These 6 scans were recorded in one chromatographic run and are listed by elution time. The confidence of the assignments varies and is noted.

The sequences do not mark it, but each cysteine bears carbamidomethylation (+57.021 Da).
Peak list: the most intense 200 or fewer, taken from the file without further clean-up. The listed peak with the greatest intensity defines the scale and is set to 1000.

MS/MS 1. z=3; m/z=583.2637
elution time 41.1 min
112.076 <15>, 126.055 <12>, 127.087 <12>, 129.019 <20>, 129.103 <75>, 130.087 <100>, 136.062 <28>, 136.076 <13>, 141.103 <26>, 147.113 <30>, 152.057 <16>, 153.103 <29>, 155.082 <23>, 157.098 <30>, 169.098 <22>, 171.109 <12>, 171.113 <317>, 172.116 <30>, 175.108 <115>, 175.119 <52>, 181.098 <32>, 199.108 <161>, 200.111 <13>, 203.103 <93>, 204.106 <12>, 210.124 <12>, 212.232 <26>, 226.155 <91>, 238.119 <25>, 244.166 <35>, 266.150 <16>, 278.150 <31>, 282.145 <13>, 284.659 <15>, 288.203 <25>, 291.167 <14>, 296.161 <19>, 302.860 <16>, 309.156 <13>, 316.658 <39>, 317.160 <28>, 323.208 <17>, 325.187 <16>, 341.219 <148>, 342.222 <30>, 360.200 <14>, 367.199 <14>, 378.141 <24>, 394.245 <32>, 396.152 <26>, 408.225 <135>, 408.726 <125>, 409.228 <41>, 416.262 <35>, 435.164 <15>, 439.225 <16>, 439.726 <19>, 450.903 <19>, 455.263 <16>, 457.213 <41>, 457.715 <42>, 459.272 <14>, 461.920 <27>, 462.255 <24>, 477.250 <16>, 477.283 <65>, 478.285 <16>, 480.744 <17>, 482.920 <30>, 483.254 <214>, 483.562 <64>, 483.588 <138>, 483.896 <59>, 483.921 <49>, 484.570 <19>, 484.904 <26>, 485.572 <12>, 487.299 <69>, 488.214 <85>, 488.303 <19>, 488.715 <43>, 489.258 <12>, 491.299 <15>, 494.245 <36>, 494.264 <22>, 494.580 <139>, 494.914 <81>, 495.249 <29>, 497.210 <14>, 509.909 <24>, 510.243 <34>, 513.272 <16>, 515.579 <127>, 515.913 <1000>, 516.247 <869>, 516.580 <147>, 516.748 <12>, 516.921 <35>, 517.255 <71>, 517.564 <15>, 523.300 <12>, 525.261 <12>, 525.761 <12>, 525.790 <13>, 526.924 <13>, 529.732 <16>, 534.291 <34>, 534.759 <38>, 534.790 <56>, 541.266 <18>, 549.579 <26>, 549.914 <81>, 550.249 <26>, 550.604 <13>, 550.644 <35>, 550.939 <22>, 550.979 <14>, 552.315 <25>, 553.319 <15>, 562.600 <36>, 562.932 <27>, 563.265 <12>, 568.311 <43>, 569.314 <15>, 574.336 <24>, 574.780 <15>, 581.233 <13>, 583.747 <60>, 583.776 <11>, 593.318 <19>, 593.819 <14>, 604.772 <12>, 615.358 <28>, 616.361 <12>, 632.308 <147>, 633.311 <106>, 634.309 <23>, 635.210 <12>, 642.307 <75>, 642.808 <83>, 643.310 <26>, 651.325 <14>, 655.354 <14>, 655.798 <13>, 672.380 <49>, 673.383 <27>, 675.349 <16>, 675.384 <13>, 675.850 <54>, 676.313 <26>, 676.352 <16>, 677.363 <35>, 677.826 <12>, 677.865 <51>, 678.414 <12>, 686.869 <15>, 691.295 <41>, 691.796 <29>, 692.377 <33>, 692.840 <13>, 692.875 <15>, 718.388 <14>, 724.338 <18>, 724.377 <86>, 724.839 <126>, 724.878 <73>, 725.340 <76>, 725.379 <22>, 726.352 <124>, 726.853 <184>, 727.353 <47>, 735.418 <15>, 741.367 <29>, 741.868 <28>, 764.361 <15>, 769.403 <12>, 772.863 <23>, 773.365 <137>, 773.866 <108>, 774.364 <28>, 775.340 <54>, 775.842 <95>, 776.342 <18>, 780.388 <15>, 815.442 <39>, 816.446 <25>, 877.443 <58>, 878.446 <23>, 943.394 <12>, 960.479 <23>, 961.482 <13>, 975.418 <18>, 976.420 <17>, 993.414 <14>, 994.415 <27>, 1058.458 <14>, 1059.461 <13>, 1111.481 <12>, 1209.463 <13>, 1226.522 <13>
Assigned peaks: 147.113 = y1, 244.166 = y2, 341.219 = y3, 171.113 = y3++, 975.418 = y9, 488.214 = y9++, 691.295 = y12++, 775.340 = y14++, 549.579 = y15+++, 199.108 = b2, 296.161 = b3, 367.199 = b4, 773.365 = b7, 129.103 = y1-H2O, 130.087 = y1-NH3, 226.155 = y2-H2O, 323.208 = y3-H2O, 780.388 = y8-H3PO4, 877.443 = y9-H3PO4, 439.225 = y9-H3PO4++, 1058.458 = y10-H3PO4, 529.732 = y10-H3PO4++, 642.307 = y12-H3PO4++, 677.826 = y13-H3PO4++, 726.352 = y14-H3PO4++, 181.098 = b2-H2O, 278.150 = b3-H2O, 574.336 = b6-H2O, 675.384 = b7-H3PO4, 550.604 = parent-H3PO4+++, 266.150 = internal-PPA, 282.145 = internal-PPS, 394.245 = internal-PAPK, 491.299 = internal-PPAPK, 635.210 = internal-PPSS(+79.97)GE, 200.111 = b2 isotope, 342.222 = y3 isotope, 488.715 = y9++ isotope, 550.939 = parent-H3PO4+++ isotope, 642.808 = y12-H3PO4++ isotope, 643.310 = y12-H3PO4++ 2nd isotope, 691.796 = y12++ isotope, 726.853 = y14-H3PO4++ isotope, 727.353 = y14-H3PO4++ 2nd isotope, 774.364 = b7 isotope, 775.842 = y14++ isotope, 776.342 = y14++ 2nd isotope, 878.446 = y9-H3PO4 isotope, 976.420 = y9 isotope, 1059.461 = y10-H3PO4 isotope
Likeliest peptide: TPPAPKT(+79.97)PPSS(+79.97)GEPPK 55%; TPPAPKT(+79.97)PPS(+79.97)SGEPPK 45%
The fragments leave the site open.
Protein's organism: Homo sapiens

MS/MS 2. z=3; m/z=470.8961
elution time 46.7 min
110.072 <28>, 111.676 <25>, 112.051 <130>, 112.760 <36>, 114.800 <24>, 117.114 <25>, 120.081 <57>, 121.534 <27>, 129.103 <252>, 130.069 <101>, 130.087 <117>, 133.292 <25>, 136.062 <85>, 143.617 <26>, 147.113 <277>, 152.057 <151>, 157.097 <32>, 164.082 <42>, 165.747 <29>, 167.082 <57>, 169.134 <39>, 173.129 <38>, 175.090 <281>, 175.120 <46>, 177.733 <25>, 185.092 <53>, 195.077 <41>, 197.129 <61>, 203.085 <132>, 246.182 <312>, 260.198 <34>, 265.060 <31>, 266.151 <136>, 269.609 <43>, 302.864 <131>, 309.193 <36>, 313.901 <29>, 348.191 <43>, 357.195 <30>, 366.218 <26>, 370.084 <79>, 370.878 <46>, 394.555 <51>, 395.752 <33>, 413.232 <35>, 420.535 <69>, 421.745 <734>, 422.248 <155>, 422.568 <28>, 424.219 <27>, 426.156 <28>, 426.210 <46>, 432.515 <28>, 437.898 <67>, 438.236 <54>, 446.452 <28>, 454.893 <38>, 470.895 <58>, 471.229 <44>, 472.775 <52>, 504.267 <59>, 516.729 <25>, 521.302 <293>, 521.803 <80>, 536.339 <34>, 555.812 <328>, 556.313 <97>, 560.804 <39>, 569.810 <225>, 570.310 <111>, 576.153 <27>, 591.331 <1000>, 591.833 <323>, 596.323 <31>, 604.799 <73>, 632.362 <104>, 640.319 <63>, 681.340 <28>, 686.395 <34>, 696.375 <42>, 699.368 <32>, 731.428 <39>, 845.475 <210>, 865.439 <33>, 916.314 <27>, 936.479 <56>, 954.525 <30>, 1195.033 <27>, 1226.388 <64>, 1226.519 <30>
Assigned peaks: 147.113 = y1, 246.182 = y2, 504.267 = y4, 632.362 = y5, 731.428 = y6, 366.218 = y6++, 845.475 = y7, 472.775 = y8++, 521.302 = y9++, 604.799 = y10++, 640.319 = y11++, 203.085 = b2, 370.084 = b3, 129.103 = y1-H2O, 130.087 = y1-NH3, 555.812 = y10-H3PO4++, 591.331 = y11-H3PO4++, 681.340 = b7-H3PO4, 175.090 = a2, 470.895 = parent+++, 169.134 = internal-PV-CO, 197.129 = internal-PV, 265.060 = internal-S(+79.97)P, 471.229 = parent+++ isotope, 521.803 = y9++ isotope, 556.313 = y10-H3PO4++ isotope, 591.833 = y11-H3PO4++ isotope
Likeliest peptide: MAS(+79.97)PVNVKEEVK 99%
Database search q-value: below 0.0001 | Protein's organism: Homo sapiens

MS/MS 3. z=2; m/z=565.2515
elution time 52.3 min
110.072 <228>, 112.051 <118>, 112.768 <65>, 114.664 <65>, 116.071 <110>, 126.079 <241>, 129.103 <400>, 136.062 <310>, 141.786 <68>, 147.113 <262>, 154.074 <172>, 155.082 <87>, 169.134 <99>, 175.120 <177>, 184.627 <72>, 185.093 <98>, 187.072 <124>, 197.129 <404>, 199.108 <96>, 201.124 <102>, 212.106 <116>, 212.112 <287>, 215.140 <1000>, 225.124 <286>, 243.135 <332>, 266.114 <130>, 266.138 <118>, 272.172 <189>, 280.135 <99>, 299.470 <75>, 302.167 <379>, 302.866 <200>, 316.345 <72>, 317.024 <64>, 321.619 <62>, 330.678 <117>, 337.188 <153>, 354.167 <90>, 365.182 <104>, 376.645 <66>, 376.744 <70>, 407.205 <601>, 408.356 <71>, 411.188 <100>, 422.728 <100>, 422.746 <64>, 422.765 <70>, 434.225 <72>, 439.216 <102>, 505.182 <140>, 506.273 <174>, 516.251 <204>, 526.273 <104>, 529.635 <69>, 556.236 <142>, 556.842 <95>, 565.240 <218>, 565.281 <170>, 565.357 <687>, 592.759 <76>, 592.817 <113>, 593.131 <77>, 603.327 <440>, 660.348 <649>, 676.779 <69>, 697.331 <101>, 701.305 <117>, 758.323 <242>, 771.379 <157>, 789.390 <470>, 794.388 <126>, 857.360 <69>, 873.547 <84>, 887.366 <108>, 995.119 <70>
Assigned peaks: 175.120 = y1, 505.182 = y3, 701.305 = y5, 758.323 = y6, 887.366 = y7, 243.135 = b2, 407.205 = y3-H3PO4, 506.273 = y4-H3PO4, 603.327 = y5-H3PO4, 302.167 = y5-H3PO4++, 660.348 = y6-H3PO4, 330.678 = y6-H3PO4++, 789.390 = y7-H3PO4, 225.124 = b2-H2O, 354.167 = b3-H2O, 411.188 = b4-H2O, 215.140 = a2, 155.082 = internal-GP, 169.134 = internal-PV-CO, 187.072 = internal-EG, 197.129 = internal-PV
Likeliest peptide: ELEGPVYS(+79.97)R 99%
Protein's organism: Homo sapiens

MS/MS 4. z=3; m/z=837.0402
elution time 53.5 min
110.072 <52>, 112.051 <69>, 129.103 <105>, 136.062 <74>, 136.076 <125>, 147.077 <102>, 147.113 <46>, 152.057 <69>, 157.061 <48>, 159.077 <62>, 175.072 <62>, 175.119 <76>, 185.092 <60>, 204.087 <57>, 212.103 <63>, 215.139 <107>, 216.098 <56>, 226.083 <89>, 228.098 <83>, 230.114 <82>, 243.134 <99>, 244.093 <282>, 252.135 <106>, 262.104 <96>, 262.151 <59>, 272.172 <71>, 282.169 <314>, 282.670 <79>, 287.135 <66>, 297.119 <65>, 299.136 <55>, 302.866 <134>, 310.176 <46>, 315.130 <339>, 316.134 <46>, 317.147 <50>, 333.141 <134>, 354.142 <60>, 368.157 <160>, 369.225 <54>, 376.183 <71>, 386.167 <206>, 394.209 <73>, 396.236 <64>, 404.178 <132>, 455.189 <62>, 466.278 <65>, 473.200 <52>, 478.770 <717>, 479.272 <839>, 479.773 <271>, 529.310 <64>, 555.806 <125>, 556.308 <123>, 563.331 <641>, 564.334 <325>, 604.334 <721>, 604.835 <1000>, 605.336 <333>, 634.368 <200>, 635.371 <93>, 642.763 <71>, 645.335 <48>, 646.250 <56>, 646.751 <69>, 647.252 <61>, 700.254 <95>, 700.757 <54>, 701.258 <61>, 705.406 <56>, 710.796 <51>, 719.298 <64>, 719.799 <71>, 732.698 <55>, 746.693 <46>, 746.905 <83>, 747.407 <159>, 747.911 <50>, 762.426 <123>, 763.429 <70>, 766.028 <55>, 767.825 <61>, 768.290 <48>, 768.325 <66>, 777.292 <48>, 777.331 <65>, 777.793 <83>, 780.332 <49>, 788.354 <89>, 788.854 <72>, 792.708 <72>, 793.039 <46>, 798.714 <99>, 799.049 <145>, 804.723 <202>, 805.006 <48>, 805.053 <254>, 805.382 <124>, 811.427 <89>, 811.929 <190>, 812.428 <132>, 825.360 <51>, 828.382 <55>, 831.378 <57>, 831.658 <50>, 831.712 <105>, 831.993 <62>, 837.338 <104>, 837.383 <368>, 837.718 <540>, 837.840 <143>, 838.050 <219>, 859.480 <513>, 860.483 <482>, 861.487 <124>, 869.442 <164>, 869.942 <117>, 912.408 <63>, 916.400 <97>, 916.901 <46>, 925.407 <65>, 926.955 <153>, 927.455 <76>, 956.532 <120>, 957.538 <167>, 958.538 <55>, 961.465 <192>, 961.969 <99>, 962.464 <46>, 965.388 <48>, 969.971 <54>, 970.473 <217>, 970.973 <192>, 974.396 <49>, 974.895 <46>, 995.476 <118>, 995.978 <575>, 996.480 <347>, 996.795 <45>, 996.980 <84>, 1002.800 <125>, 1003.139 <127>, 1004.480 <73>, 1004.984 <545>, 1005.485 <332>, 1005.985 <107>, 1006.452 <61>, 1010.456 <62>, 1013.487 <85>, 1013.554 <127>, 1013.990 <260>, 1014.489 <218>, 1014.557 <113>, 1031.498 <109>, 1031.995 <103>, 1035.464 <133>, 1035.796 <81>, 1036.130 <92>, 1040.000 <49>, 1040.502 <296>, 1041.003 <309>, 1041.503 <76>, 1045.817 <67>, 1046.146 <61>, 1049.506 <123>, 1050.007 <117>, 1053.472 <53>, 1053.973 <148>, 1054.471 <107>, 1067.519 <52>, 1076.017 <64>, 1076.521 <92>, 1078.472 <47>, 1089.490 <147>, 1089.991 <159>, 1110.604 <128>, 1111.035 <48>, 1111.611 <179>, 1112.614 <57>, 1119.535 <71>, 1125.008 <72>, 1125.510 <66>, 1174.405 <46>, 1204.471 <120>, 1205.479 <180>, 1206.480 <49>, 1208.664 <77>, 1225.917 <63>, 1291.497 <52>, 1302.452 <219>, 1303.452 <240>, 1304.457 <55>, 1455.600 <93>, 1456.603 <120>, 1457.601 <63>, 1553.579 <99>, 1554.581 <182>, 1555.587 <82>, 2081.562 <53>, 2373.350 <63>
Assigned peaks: 175.119 = y1, 272.172 = y2, 369.225 = y3, 466.278 = y4, 563.331 = y5, 282.169 = y5++, 634.368 = y6, 705.406 = y7, 762.426 = y8, 859.480 = y9, 956.532 = y10, 478.770 = y10++, 1013.554 = y11, 1110.604 = y12, 555.806 = y12++, 604.334 = y13++, 746.905 = y15++, 811.427 = y16++, 1053.472 = y20++, 175.072 = b2, 262.104 = b3, 333.141 = b4, 404.178 = b5, 1302.452 = b12, 700.254 = b13++, 1553.579 = b15, 777.292 = b15++, 1004.480 = y20-H3PO4++, 1040.000 = y21-H3PO4++, 157.061 = b2-H2O, 244.093 = b3-H2O, 315.130 = b4-H2O, 386.167 = b5-H2O, 473.200 = b6-H2O, 1204.471 = b12-H3PO4, 1455.600 = b15-H3PO4, 768.290 = b15-H2O++, 825.360 = b17-H3PO4++, 965.388 = b20-NH3++, 147.077 = a2, 376.183 = a5, 212.103 = internal-SAA-H2O, 230.114 = internal-SAA, 252.135 = internal-PPG, 317.147 = internal-SSAA, 394.209 = internal-PPGAA, 282.670 = y5++ isotope, 316.134 = b4-H2O isotope, 479.272 = y10++ isotope, 479.773 = y10++ 2nd isotope, 556.308 = y12++ isotope, 564.334 = y5 isotope, 604.835 = y13++ isotope, 605.336 = y13++ 2nd isotope, 635.371 = y6 isotope, 700.757 = b13++ isotope, 701.258 = b13++ 2nd isotope, 763.429 = y8 isotope, 777.793 = b15++ isotope, 860.483 = y9 isotope, 861.487 = y9 2nd isotope, 1014.557 = y11 isotope, 1303.452 = b12 isotope, 1304.457 = b12 2nd isotope, 1456.603 = b15-H3PO4 isotope, 1457.601 = b15-H3PO4 2nd isotope, 1554.581 = b15 isotope, 1555.587 = b15 2nd isotope
Likeliest peptide: SSSAASS(+79.97)DDEREPPGPPGAAPPPPR 65%; SSSAAS(+79.97)SDDEREPPGPPGAAPPPPR 35%
The fragments leave the site open.
Protein's organism: Homo sapiens

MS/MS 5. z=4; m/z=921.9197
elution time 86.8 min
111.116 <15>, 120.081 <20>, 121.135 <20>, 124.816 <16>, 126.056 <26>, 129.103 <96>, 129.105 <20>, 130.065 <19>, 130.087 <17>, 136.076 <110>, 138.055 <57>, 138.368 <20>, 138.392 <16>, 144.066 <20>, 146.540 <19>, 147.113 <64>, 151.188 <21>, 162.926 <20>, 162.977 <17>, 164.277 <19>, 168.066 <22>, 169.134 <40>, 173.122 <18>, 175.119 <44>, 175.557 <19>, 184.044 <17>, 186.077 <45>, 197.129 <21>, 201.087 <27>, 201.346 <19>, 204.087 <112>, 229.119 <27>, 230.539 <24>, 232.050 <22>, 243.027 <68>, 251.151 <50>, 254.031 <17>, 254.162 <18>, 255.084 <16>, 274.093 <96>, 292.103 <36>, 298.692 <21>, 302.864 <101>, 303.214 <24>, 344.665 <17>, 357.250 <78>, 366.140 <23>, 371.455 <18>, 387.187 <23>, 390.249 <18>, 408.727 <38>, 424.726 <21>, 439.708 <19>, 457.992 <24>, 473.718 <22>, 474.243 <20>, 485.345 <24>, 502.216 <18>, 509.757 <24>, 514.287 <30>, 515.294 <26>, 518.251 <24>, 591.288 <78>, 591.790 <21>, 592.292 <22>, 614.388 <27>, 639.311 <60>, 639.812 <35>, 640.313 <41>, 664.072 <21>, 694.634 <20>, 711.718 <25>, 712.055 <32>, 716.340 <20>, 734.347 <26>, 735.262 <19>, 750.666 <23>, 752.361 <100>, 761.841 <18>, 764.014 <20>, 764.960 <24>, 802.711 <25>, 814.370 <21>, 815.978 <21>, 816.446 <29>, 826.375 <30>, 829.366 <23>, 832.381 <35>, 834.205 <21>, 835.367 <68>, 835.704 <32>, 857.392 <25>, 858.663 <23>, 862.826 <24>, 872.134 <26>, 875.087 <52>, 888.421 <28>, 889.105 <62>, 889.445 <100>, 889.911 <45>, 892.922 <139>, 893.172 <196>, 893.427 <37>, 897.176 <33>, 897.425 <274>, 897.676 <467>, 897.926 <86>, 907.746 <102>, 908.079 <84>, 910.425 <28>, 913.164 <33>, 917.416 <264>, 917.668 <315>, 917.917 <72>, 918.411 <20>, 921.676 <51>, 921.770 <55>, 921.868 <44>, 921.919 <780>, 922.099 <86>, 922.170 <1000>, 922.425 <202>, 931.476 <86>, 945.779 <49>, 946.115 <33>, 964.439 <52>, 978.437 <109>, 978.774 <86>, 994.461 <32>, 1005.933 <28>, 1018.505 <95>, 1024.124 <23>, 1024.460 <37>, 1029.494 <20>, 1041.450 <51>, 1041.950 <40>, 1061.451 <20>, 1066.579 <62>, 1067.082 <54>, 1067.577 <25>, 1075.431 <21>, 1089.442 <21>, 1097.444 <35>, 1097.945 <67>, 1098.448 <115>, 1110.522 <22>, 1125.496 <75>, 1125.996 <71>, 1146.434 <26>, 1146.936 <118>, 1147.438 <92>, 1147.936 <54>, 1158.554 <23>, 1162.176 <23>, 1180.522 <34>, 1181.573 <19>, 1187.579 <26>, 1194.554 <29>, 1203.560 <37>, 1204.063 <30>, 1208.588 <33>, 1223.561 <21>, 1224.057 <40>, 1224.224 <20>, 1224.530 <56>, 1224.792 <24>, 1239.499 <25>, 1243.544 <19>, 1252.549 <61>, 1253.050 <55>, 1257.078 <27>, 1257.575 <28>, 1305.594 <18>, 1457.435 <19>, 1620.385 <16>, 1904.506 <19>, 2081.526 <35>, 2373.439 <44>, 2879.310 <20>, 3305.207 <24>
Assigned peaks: 147.113 = y1, 357.250 = y3, 485.345 = y4, 614.388 = y5, 816.446 = y7, 408.727 = y7++, 931.476 = y8, 1018.505 = y9, 509.757 = y9++, 1181.573 = y10, 591.288 = y10++, 994.461 = y17++, 832.381 = y21+++, 907.746 = y23+++, 978.437 = y25+++, 1024.124 = y26+++, 387.187 = b3, 502.216 = b4, 752.361 = b6, 964.439 = b8, 716.340 = b12++, 1252.549 = b21++, 835.367 = b21+++, 129.103 = y1-H2O, 130.087 = y1-NH3, 298.692 = y5-H2O++, 734.347 = b6-H2O, 473.718 = b8-H2O++, 1110.522 = b19-H3PO4++, 1203.560 = b21-H3PO4++, 1243.544 = b21-H2O++, 897.425 = parent-H3PO4++++, 917.416 = parent-H2O++++, 917.668 = parent-NH3++++, 921.919 = parent++++, 120.081 = imm F, 136.076 = imm Y, 591.790 = y10++ isotope, 592.292 = y10++ 2nd isotope, 835.704 = b21+++ isotope, 897.676 = parent-H3PO4++++ isotope, 897.926 = parent-H3PO4++++ 2nd isotope, 908.079 = y23+++ isotope, 917.917 = parent-NH3++++ isotope, 922.170 = parent++++ isotope, 922.425 = parent++++ 2nd isotope, 978.774 = y25+++ isotope, 1024.460 = y26+++ isotope, 1204.063 = b21-H3PO4++ isotope, 1253.050 = b21++ isotope
Likeliest peptide: EKEDLHPDPEIQS(+79.97)VKDETFGEYSDSDEKPLK 95%
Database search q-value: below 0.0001 | Protein's organism: Homo sapiens

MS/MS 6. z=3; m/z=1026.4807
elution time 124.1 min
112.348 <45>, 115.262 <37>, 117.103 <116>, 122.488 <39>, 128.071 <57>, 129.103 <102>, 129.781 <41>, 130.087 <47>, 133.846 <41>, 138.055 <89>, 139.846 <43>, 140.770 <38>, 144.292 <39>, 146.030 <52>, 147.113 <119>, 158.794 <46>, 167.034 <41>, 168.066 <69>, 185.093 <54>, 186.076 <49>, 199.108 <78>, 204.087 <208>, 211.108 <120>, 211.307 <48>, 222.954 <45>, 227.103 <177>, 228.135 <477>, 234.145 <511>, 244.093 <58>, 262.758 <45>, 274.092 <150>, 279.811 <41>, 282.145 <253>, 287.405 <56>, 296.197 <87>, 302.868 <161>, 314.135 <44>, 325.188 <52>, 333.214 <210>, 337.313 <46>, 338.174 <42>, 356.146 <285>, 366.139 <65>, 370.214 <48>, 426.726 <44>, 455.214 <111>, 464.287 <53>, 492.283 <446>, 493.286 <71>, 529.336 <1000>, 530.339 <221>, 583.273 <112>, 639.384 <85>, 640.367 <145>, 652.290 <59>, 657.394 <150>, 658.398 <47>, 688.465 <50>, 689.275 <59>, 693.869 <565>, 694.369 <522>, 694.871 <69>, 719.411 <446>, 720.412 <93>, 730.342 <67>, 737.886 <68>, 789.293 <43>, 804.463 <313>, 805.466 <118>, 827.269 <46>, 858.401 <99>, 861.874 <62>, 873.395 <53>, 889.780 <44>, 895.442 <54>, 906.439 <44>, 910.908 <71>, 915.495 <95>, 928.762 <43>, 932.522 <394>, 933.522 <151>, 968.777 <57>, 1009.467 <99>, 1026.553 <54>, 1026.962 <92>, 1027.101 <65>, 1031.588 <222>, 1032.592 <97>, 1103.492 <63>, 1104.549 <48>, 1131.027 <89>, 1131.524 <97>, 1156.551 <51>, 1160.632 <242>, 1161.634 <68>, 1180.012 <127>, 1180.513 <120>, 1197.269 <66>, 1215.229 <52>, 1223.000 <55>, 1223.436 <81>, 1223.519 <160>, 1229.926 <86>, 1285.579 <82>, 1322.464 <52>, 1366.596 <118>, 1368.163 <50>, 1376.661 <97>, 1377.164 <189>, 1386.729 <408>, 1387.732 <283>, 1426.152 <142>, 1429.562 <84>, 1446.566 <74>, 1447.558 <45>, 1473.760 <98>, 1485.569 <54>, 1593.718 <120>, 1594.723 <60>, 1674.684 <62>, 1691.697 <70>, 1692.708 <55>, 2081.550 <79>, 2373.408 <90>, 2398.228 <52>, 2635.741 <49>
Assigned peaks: 147.113 = y1, 234.145 = y2, 333.214 = y3, 529.336 = y5, 657.394 = y6, 804.463 = y7, 932.522 = y8, 1031.588 = y9, 1160.632 = y10, 1386.729 = y12, 693.869 = y12++, 1473.760 = y13, 1180.012 = y21++, 228.135 = b2, 325.188 = b3, 719.411 = b7, 1691.697 = b16, 129.103 = y1-H2O, 130.087 = y1-NH3, 639.384 = y6-H2O, 640.367 = y6-NH3, 915.495 = y8-NH3, 1131.027 = y21-H3PO4++, 1376.661 = y26-H3PO4++, 211.108 = b2-NH3, 1104.549 = b11-NH3, 1593.718 = b16-H3PO4, 1674.684 = b16-NH3, 185.093 = internal-PS, 199.108 = internal-PE-CO, 227.103 = internal-PE, 282.145 = internal-PPS, 296.197 = internal-PVV, 314.135 = internal-SPE, 356.146 = internal-PEE, 455.214 = internal-PEEV, 492.283 = internal-PPSPL, 583.273 = internal-PEEVQ, 730.342 = internal-PEEVQF, 493.286 = internal-PPSPL isotope, 530.339 = y5 isotope, 658.398 = y6 isotope, 694.369 = y12++ isotope, 694.871 = y12++ 2nd isotope, 720.412 = b7 isotope, 805.466 = y7 isotope, 933.522 = y8 isotope, 1032.592 = y9 isotope, 1131.524 = y21-H3PO4++ isotope, 1161.634 = y10 isotope, 1180.513 = y21++ isotope, 1377.164 = y26-H3PO4++ isotope, 1387.732 = y12 isotope, 1594.723 = b16-H3PO4 isotope, 1692.708 = b16 isotope
Likeliest peptide: VQPPSPLPSSMDS(+79.97)NSSPEEVQFQPVVSK 35%; VQPPSPLPSS(+79.97)MDSNSSPEEVQFQPVVSK 30%; VQPPSPLPS(+79.97)SMDSNSSPEEVQFQPVVSK 20%; VQPPSPLPSSMDSNS(+79.97)SPEEVQFQPVVSK 10%
The fragments leave the site open.
Protein's organism: Homo sapiens

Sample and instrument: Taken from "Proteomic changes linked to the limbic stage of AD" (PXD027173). The sample analysed here came from Homo sapiens. The enzyme used for digestion was trypsin. Instrument: Q Exactive HF, HCD.